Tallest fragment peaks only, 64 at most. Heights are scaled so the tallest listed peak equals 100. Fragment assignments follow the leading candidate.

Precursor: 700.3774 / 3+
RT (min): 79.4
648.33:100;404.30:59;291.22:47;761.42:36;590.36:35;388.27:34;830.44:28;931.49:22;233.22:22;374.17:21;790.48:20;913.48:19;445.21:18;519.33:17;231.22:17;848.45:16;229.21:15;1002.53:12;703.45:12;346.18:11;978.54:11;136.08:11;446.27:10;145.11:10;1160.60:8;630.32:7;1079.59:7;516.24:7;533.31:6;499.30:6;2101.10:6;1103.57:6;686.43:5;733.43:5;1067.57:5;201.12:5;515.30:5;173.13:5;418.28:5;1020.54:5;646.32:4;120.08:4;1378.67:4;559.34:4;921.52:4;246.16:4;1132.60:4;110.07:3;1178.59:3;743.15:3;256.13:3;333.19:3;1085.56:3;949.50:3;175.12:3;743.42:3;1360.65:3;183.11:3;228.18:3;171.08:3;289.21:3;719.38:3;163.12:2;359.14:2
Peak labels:
145.11	tag ion
173.13	internal SL-CO
183.11	internal SL-H2O
201.12	internal SL
246.16	b1
291.22	y1
333.19	b2
404.30	y2
418.28	a3
515.30	b4-H2O
519.33	y3
533.31	b4
590.36	y4
630.32	b5-H2O
648.33	b5
703.45	y5
733.43	a6
761.42	b6
790.48	y6
830.44	b7-H2O
848.45	b7
921.52	y7
931.49	b8-H2O
949.50	b8
978.54	y8
1002.53	b9-H2O
1020.54	b9
1079.59	y9
1103.57	b10-H2O
1160.60	b11-H2O
1178.59	b11
1378.67	b13-H2O
Likeliest peptide: [iTRAQ4plex]-TSLSDISTATGMSIADIK[iTRAQ4plex]
Assignment confidence: 99%
Modifications: an iTRAQ 4-plex tag on the N-terminus and an iTRAQ 4-plex tag on K18 | Elemental formula: C83[13C]6H155N21[15N]2O32S | Theoretical neutral mass: 2098.1071 Da | Precursor mass error: +1.5 ppm | Cleavages seen: 16 of 17 | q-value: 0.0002

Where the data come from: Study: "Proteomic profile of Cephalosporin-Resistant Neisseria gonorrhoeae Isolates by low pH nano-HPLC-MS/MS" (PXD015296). Sample organism: Neisseria gonorrhoeae. The sample: material: cells; medium: GC agar; time: 20 h growth; extract: whole-cell lysate, tryptic peptides; itraq channels: reference strain ATCC 49226 (114) and three cephalosporin-resistant clinical isolates (115, 116, 117). Digested with trypsin. MS instrument: Q Exactive.